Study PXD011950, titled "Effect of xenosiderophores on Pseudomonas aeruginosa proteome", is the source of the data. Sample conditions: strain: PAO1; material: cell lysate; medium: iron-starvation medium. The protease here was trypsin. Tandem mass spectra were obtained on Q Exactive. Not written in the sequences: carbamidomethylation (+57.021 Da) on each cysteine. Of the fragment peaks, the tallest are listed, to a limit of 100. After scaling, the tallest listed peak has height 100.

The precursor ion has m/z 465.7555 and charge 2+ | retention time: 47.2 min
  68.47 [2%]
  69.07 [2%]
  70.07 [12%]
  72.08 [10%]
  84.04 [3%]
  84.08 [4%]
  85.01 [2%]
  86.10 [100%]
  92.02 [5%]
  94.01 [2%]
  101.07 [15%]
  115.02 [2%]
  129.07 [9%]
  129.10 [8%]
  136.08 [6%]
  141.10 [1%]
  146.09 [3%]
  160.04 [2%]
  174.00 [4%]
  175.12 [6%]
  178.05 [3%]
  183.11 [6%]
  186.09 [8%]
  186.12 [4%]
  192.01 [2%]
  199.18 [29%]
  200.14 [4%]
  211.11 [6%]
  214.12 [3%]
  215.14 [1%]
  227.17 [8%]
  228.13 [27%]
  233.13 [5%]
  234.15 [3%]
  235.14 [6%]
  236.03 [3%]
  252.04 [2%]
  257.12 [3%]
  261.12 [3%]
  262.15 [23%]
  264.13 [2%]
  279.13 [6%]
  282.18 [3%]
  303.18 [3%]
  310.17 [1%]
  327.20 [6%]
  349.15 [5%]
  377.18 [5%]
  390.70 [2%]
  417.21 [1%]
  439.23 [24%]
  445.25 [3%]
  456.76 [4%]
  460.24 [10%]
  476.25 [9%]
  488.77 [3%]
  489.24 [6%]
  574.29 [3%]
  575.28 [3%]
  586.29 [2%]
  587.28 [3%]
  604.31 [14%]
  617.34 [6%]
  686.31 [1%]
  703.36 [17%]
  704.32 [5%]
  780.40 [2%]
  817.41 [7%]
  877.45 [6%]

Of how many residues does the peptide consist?
Residue count: 8.

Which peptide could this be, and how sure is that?
INVQVDSR
ID confidence: almost certain, 99%

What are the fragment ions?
[(72.08, "V immonium"), (84.04, "Q-NH3 immonium"), (86.10, "L/I immonium"), (101.07, "Q immonium"), (175.12, "y(1)"), (186.12, "int NV-CO"), (200.14, "a(2)"), (211.11, "b(2)-NH3"), (214.12, "int NV"), (228.13, "b(2)"), (262.15, "y(2)"), (310.17, "b(3)-NH3"), (327.20, "b(3)"), (377.18, "y(3)"), (476.25, "y(4)"), (586.29, "y(5)-H2O"), (587.28, "y(5)-NH3"), (604.31, "y(5)"), (817.41, "y(7)")]

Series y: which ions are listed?
y1, y2, y3, y4, y5 and y7.

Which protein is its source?
Nonspecific ribonucleoside hydrolase (nuh, Q9I6Y9), residues 298 to 305.

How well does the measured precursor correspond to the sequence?
Error +3.7 ppm vs. calculated m/z 465.7538.

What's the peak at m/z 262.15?
The peak at m/z 262.15 is assigned to y(2), which represents the last 2 residues (SR), charge 1+.